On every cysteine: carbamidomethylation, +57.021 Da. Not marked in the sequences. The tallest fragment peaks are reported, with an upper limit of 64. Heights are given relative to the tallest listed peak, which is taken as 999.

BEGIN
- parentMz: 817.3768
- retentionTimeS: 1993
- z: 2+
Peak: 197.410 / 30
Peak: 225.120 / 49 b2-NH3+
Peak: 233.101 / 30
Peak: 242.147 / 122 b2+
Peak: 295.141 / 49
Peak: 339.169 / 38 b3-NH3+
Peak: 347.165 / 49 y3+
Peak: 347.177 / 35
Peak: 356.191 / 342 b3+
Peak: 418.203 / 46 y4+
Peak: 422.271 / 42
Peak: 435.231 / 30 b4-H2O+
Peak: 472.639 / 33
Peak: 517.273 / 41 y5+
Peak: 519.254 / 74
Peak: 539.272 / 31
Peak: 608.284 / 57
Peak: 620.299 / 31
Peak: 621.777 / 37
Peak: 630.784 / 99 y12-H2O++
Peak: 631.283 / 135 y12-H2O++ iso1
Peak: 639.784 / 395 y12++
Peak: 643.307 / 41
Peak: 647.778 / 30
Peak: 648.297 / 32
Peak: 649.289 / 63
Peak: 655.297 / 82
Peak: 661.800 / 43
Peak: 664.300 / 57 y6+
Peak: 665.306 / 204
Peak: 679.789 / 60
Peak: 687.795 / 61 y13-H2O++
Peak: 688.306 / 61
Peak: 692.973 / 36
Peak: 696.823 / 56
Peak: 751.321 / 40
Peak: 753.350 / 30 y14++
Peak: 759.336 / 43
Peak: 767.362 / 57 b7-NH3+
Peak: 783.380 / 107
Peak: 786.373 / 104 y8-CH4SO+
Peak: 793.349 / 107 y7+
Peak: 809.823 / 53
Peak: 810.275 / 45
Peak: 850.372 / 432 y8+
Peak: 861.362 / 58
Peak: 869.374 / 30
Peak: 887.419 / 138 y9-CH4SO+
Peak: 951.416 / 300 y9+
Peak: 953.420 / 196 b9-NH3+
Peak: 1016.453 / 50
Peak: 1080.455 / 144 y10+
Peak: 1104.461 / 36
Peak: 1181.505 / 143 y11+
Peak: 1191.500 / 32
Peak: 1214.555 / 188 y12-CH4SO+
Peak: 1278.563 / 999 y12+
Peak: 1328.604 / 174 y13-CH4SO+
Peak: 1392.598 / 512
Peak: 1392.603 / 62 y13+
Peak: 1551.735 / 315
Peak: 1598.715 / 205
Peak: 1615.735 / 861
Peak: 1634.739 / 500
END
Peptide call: QLNPTETGEM[Oxidation]VAGDR, probability 99%
Elemental formula: C65H108N20O27S
Calculated mass: 1632.7413 Da
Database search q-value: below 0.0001
From protein: Serpin peptidase inhibitor, clade G (C1 inhibitor), member 1 (LOC115191959, A0A673Y844)
Measured neutral mass: 1632.739 Da
Order not fixed by the main ion series: G13-R15

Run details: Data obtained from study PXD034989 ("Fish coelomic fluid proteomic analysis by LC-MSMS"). Protease used: trypsin. Data acquired on timsTOF Pro.